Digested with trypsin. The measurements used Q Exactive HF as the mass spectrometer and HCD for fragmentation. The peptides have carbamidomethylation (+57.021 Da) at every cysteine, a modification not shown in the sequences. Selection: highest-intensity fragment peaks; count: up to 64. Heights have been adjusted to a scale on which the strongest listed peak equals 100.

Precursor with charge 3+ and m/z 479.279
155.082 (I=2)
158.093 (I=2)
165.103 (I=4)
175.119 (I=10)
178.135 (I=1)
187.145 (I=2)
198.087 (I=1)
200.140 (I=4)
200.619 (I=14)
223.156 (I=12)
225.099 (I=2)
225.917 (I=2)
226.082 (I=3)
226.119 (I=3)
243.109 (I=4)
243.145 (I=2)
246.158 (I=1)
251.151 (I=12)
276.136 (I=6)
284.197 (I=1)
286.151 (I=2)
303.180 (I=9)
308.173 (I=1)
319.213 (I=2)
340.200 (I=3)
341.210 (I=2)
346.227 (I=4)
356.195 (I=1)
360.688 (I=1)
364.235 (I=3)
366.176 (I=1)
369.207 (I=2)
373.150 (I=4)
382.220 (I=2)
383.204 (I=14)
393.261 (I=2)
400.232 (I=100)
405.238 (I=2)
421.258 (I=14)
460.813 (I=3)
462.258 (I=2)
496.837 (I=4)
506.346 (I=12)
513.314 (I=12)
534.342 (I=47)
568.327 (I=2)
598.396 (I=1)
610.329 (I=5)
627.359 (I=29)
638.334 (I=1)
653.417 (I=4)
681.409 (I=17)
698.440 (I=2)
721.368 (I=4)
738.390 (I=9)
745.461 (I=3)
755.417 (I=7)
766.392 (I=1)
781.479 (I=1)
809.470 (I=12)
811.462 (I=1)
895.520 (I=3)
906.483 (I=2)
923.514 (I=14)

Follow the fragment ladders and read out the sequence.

The precursor m/z of 479.279 at charge 3+ translates to a neutral mass of 1434.815 Da.

y series, C-terminal end first, starting from the mass of water plus a proton (19.018):
y1 175.119: +156.101 = R
y2 246.158: +71.039 = A
y3 303.180: +57.022 = G
y4 400.232: +97.052 = P
y5 513.314: +113.082 = L/I
y6 627.359: +114.045 = N
y7 755.417: +128.058 = Q
Between the last y ion and the whole peptide (MH+): 680.41 = an unread stretch

Here is the b series, read from the N-terminus and starting from a proton (1.007):
b2 251.151: +250.144 = a gap, perhaps H + L/I
b3 364.235: +113.084 = L/I
b4 421.258: +57.023 = G
b5 534.342: +113.084 = L/I
b6 681.409: +147.067 = F
b7 809.470: +128.061 = Q
b8 923.514: +114.044 = N

The steps fix [250.144]LGLFQNLPGAR, where a mass stands for residues that they leave open. Read L as L or I.

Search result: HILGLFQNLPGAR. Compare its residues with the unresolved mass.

- HI: calculated 250.143, observed 250.144
Peptide mass: 1434.810 Da (calculated).

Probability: 0.99
Annotation: 155.082 (int(PG)), 158.093 (y1-17), 175.119 (y1), 200.619 (y4(2+)), 223.156 (a2), 226.119 (int(PGA)), 243.109 (int(QN)), 246.158 (y2), 251.151 (b2), 276.136 (int(FQ)), 284.197 (int(ILG)), 286.151 (y3-17), 303.180 (y3), 341.210 (b6(2+)), 346.227 (b3-18), 356.195 (int(QNL)), 364.235 (b3), 382.220 (y4-18), 383.204 (y4-17), 393.261 (a4), 400.232 (y4), 405.238 (b7(2+)), 421.258 (b4), 462.258 (b8(2+)), 506.346 (a5), 513.314 (y5), 534.342 (b5), 610.329 (y6-17), 627.359 (y6), 653.417 (a6), 681.409 (b6), 738.390 (y7-17), 755.417 (y7), 781.479 (a7), 809.470 (b7), 895.520 (a8), 906.483 (b8-17), 923.514 (b8)